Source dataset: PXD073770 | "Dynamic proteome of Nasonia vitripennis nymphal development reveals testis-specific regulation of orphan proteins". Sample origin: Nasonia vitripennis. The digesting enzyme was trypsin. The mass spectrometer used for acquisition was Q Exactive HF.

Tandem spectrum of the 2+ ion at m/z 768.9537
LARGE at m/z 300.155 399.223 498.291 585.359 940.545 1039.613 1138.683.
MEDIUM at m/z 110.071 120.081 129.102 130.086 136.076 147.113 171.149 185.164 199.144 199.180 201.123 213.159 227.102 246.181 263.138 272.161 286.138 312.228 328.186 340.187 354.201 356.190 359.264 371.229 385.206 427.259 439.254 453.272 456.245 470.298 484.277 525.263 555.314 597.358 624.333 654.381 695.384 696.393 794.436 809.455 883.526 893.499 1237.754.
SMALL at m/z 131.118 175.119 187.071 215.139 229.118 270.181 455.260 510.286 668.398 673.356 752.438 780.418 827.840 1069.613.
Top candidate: ADIVVVGIGQPELVK (near certain, 99%)
Modifications: none; Formula: C70H121N17O21; Precursor mass error: +0.4 ppm; Share of listed intensity explained: 78%; Bond coverage: 10 of 14; Measured neutral mass: 1535.893 Da; Residues whose order the peaks leave open: A1-D2, I8-Q10, P11-E12
Peak assignments: {"129.102": "y1-H2O", "130.086": "y1-NH3", "147.113": "y1", "171.149": "int(VV-CO)", "185.164": "int(IV-CO)", "187.071": "b2", "199.144": "int(VV)", "201.123": "int(DI-CO)", "213.159": "int(IV)", "227.102": "int(PE)", "229.118": "int(DI)", "246.181": "y2", "270.181": "int(VGI)", "272.161": "a3", "300.155": "b3", "312.228": "int(IVV)", "328.186": "int(DIV)", "340.187": "int(PEL)", "356.190": "int(GIGQ)", "359.264": "y3", "371.229": "a4", "399.223": "b4", "439.254": "int(PELV)", "470.298": "y4-H2O", "498.291": "b5", "585.359": "y5", "597.358": "b6", "654.381": "b7", "696.393": "y6-NH3", "883.526": "y8", "940.545": "y9", "1039.613": "y10", "1138.683": "y11", "1237.754": "y12"}